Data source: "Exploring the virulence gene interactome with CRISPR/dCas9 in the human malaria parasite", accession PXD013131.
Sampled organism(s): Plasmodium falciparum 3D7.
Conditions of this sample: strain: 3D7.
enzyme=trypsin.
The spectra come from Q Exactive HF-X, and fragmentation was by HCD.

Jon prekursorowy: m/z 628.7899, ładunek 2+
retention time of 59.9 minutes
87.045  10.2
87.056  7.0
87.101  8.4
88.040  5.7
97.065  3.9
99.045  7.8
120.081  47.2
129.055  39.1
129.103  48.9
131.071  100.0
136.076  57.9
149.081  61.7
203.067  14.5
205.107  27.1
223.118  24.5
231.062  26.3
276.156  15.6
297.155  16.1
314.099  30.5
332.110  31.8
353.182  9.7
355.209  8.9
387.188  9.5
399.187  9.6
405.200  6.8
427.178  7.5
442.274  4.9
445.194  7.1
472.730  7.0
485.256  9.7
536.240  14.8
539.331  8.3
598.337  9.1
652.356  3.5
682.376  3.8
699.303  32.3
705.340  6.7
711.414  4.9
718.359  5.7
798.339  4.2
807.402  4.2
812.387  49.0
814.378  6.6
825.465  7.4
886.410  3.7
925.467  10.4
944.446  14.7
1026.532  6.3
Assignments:
276.156 y2
405.200 y3
536.240 y4
699.303 y5
812.387 y6
925.467 y7
231.062 b2
332.110 b3
445.194 b4
129.103 y1-18
387.188 y3-18
314.099 b3-18
88.040 a1
203.067 a2
136.076 imm(Y)
Best hit: DDTILYMEEK (confidence 0.99)
Formula: C54H85N11O21S
Monoisotopic mass: 1255.5642 Da
Precursor mass error: +0.8 ppm
Cleavages seen: 7 of 9
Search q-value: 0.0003
Protein's organism: Plasmodium falciparum
Stretches of unproven order: E9-K10
Looks chimeric with: THFVLLNIPEYAEHAK (3+, m/z 628.00): y3 355.209, b5 598.337, b7 825.465, y8 944.446